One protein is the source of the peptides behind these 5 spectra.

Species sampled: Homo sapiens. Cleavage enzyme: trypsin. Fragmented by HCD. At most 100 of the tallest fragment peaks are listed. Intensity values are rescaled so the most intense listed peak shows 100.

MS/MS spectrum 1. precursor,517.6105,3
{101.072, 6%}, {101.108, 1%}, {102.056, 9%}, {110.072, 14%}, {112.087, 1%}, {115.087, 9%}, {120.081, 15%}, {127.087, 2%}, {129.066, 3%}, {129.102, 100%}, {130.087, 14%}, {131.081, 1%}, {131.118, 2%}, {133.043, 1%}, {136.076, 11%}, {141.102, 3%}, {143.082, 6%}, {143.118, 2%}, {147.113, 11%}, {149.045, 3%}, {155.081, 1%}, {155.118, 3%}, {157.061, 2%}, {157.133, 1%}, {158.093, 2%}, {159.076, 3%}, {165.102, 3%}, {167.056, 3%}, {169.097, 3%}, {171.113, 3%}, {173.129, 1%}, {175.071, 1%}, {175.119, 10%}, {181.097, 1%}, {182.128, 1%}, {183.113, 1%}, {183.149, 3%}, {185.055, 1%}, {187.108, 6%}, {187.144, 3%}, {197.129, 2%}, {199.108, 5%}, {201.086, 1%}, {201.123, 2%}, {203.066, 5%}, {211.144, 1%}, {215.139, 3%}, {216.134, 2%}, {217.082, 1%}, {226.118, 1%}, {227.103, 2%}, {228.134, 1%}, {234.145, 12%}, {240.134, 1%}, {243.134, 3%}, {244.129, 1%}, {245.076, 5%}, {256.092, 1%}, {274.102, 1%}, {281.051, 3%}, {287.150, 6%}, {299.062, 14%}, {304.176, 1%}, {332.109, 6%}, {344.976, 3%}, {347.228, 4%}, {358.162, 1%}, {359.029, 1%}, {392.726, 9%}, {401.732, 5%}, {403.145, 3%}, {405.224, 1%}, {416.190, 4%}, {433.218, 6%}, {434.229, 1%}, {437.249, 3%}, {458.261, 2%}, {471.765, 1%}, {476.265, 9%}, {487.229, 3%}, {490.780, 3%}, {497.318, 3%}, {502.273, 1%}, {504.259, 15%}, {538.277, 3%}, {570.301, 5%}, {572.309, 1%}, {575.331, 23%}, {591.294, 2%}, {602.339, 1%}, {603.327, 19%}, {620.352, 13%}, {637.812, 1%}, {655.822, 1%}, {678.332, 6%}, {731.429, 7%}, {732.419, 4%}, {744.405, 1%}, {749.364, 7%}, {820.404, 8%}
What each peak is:
y1 +K 147.113
y2 +S 234.145
y3 +L 347.228
y4 +E 476.265
y5 +D 591.294
y6 +S 678.332
y7 +A 749.364
y8 +A 820.404
b2 +FR 304.176
b3 +E 433.218
b4 +A 504.259
b5 +V 603.327
b6 +K 731.429
b7^2 +A 401.732
b8^2 +A 437.249
b10^2 +SD 538.277
y1-H2O 129.102
y1-NH3 130.087
y2-H2O 216.134
y4-H2O 458.261
b2-NH3 287.150
b3-NH3 416.190
b4-NH3 487.229
b7-H2O^2 392.726
b9-H2O^2 471.765
a3 405.224
a5 575.331
ASD-H2O internal 256.092
ASD internal 274.102
SDE internal 332.109
DEL internal 358.162
ASDE internal 403.145
K immonium 101.108
E immonium 102.056
R-NH3 immonium 112.087
F immonium 120.081
Interpretation: FREAVKAASDELSK (prob. 0.99)

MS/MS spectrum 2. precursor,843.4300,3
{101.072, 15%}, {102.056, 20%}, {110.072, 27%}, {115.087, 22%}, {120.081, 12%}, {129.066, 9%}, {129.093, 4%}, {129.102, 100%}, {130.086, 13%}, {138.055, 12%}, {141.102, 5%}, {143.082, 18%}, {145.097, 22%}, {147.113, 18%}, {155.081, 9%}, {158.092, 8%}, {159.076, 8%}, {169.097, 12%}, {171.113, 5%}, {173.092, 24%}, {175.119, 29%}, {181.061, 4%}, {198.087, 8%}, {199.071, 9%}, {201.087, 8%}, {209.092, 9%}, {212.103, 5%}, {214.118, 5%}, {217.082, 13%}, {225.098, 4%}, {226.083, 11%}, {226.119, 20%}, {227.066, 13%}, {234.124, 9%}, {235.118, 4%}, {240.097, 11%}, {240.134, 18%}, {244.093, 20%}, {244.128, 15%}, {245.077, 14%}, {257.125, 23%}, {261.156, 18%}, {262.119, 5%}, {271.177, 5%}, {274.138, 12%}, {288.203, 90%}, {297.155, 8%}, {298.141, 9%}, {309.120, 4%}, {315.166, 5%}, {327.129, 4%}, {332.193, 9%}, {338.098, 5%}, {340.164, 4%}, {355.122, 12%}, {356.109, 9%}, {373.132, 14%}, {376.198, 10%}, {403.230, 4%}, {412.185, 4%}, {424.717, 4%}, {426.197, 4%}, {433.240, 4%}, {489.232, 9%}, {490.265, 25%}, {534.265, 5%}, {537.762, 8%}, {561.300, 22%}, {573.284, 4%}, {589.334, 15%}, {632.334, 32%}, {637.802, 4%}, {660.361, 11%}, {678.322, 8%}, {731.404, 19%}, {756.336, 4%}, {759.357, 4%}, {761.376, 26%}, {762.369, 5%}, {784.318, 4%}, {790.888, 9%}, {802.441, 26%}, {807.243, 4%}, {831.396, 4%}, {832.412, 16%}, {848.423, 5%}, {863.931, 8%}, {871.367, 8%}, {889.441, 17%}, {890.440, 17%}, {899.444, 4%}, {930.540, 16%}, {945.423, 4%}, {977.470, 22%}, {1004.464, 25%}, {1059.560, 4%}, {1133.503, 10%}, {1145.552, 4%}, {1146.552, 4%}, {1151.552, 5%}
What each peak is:
y1 +K 147.113
y2 +N 261.156
y3 +A 332.193
y4 +T 433.240
y5 +G 490.265
y6 +V 589.334
y7 +A 660.361
y8 +A 731.404
y9 +A 802.441
y10 +K 930.540
b2 +AA 143.082
b3 +N 257.125
b8 871.367
b17^2 863.931
b18^2 +A 899.444
y1-H2O 129.102
y1-NH3 130.086
y2-NH3 244.128
y3-NH3 315.166
b3-NH3 240.097
b11-H2O 1151.552
b18-H2O^2 890.440
a2 115.087
AAA internal 214.118
KAA internal 271.177
E immonium 102.056
H immonium 110.072
F immonium 120.081
Interpretation: AANFENHSGKLGATAEKAAAVGTANK (prob. 0.99)

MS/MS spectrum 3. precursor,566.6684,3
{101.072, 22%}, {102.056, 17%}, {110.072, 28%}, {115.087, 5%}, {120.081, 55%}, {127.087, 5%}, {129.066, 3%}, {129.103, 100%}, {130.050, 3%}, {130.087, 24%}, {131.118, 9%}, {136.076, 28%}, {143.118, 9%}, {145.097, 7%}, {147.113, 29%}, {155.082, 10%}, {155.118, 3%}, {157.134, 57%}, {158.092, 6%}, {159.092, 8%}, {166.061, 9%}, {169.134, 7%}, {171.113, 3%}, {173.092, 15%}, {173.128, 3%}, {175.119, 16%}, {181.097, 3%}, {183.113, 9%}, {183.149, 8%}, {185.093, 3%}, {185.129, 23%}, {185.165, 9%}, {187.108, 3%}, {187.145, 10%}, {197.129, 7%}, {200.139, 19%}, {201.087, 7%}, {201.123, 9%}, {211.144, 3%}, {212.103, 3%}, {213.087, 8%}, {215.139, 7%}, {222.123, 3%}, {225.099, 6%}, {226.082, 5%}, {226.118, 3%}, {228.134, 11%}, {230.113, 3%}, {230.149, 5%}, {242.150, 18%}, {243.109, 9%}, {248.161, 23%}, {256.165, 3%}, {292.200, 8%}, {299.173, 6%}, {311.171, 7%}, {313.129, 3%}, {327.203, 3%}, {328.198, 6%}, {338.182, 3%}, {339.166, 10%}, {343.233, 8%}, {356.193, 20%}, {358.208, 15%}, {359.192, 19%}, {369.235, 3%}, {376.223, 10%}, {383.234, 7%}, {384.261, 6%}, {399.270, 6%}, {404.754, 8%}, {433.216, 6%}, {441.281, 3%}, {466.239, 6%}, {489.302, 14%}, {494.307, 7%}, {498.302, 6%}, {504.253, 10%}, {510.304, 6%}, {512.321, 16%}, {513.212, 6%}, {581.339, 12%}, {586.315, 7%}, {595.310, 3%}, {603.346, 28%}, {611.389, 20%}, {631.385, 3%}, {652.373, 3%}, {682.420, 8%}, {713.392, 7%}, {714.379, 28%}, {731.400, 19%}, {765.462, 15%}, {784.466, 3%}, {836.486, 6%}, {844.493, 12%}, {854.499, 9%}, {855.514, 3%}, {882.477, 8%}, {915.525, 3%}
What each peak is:
y1 +K 147.113
y2 +T 248.161
y3 +Q 376.223
y4 +L 489.302
y5 +N 603.346
y6 +Q 731.400
y7 +L 844.493
y8 +A 915.525
b2 +AL 185.129
b3 +A 256.165
b4 +K 384.261
b5 +Q 512.321
b6 +V 611.389
b7 +A 682.420
y1-H2O 129.103
y1-NH3 130.087
y2-H2O 230.149
y3-H2O 358.208
y3-NH3 359.192
y5-NH3 586.315
y6-H2O 713.392
y6-NH3 714.379
b5-H2O 494.307
b8-H2O 765.462
b8-H2O^2 383.234
a2 157.134
QVA internal 299.173
AKQ internal 328.198
LQN internal 356.193
LAKQ internal 441.281
Q immonium 101.072
Interpretation: ALAKQVATALQNLQTK (prob. 0.99)

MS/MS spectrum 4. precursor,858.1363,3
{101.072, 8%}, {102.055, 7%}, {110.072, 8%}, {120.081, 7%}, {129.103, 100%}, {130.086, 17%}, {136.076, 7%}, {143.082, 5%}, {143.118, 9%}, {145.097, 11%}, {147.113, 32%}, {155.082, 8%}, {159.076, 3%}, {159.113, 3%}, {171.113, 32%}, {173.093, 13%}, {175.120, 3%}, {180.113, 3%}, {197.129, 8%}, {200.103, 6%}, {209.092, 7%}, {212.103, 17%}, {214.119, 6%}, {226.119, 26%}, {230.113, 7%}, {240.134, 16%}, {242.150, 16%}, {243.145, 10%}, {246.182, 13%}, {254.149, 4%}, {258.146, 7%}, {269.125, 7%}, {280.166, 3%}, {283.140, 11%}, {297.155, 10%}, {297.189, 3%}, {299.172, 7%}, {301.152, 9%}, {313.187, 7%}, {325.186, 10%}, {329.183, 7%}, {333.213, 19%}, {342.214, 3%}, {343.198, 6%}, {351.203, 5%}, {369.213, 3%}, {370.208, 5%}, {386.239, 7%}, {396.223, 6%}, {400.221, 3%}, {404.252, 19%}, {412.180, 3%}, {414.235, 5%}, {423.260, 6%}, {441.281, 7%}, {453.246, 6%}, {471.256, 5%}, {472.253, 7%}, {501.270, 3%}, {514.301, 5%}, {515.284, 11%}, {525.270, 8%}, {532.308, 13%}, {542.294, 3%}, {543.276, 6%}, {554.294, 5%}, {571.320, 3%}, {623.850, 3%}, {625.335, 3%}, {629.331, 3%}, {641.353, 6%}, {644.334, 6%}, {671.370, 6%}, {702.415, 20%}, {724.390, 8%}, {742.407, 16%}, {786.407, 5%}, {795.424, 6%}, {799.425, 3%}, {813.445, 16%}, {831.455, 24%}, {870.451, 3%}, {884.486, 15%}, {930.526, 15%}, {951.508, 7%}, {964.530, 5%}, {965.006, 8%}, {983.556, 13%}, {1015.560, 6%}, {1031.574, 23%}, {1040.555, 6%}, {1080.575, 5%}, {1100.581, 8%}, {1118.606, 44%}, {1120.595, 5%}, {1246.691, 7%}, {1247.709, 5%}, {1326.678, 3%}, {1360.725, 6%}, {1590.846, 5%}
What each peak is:
y1 +K 147.113
y2 +V 246.182
y3 +S 333.213
y4 +A 404.252
y5 +Q 532.308
y7 +GI 702.415
y8 +E 831.455
y9 +V 930.526
y10 +T 1031.574
y11 +S 1118.606
y12 +K 1246.691
y12^2 623.850
y13 +N 1360.725
y16^2 +GTA 795.424
y20^2 951.508
y21^2 +K 1015.560
b2 +LG 171.113
b3 +A 242.150
b4 +T 343.198
b5 +A 414.235
b6 +E 543.276
b7 +K 671.370
b8 +A 742.407
b9 +A 813.445
b10 +A 884.486
b11 +V 983.556
b12 +G 1040.555
b13^2 +T 571.320
b15 +AN 1326.678
b24^2 1120.595
y1-H2O 129.103
y1-NH3 130.086
y4-H2O 386.239
y5-H2O 514.301
y5-NH3 515.284
y5-NH3^2 258.146
y11-H2O 1100.581
b4-H2O 325.186
b5-H2O 396.223
b6-H2O 525.270
b8-H2O 724.390
a2 143.118
AA internal 143.082
AT-CO internal 145.097
AT-H2O internal 155.082
GT internal 159.076
AT internal 173.093
QA internal 200.103
GAT-H2O internal 212.103
AAA internal 214.119
GAT internal 230.113
NK internal 243.145
GIQ internal 299.172
GATA internal 301.152
IQA internal 313.187
AEK internal 329.183
KAAA internal 342.214
GIQA internal 370.208
AEKA internal 400.221
Q immonium 101.072
E immonium 102.055
Interpretation: LGATAEKAAAVGTANKSTVEGIQASVK (prob. 0.99)

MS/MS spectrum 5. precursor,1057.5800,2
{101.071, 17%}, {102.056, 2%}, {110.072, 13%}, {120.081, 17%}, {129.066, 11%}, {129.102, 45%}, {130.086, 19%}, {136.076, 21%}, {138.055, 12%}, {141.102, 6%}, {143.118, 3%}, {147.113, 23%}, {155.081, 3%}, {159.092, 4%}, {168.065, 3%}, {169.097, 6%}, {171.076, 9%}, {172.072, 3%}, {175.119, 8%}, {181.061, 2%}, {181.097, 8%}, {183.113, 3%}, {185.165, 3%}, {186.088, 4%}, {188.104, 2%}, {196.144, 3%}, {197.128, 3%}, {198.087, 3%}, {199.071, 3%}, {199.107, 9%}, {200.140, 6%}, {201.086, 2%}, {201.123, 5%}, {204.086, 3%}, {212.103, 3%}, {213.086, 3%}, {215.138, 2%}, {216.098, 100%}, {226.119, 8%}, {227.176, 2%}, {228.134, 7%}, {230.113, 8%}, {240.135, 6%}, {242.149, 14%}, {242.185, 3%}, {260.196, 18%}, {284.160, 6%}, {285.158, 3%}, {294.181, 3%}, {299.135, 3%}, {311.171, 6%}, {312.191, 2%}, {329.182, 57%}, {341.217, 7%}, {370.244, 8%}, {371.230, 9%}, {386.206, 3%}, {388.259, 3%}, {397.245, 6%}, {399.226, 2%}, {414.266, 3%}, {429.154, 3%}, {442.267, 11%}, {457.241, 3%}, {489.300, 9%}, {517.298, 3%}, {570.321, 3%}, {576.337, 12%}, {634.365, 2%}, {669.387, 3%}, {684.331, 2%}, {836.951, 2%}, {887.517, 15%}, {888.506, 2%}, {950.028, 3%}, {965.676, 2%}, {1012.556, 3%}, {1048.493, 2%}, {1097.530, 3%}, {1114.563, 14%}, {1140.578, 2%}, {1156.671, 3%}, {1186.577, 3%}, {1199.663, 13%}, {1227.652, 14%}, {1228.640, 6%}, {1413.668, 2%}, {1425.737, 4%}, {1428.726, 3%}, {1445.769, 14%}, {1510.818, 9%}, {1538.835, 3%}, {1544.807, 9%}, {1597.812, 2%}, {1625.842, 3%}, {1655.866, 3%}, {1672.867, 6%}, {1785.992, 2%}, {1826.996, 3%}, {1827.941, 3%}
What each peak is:
y1 +K 147.113
y2 +L 260.196
y3 +Q 388.259
y4 +T 489.300
y5 +S 576.337
y8 +PTI 887.517
y12 1445.769
y14^2 +QV 836.951
y15 +L 1785.992
y16^2 +L 950.028
b2 +TN 216.098
b3 +L 329.182
b4 +L 442.267
b5 +Q 570.321
b6 +V 669.387
b9 +C(+57.02)ER 1114.563
b10 +I 1227.652
b12 +PT 1425.737
b13 +I 1538.835
b14 +S 1625.842
y1-H2O 129.102
y1-NH3 130.086
y2-H2O 242.185
y3-H2O 370.244
y3-NH3 371.230
y11-H2O^2 634.365
y12-NH3 1428.726
y14-NH3 1655.866
b2-H2O 198.087
b2-NH3 199.071
b3-H2O 311.171
b9-NH3 1097.530
a2 188.104
PT-H2O internal 181.097
IS-H2O internal 183.113
TI-H2O internal 197.128
PT internal 199.107
NL-CO internal 200.140
IS internal 201.123
TQ-H2O internal 212.103
TI internal 215.138
LL internal 227.176
NL internal 228.134
TQ internal 230.113
LQ internal 242.149
IPT-H2O internal 294.181
IPT internal 312.191
NLL internal 341.217
PTIS internal 399.226
Q immonium 101.071
E immonium 102.056
Interpretation: TNLLQVC(+57.02)ERIPTISTQLK (prob. 0.90)

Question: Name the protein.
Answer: Vinculin (VCL, P18206).

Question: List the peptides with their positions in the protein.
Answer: ALAKQVATALQNLQTK (461-476), AANFENHSGKLGATAEKAAAVGTANK (630-655), LGATAEKAAAVGTANKSTVEGIQASVK (640-666), FREAVKAASDELSK (779-792), TNLLQVCERIPTISTQLK (1047-1064).

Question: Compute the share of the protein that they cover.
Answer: Coverage = 85/1134 residues = 7%.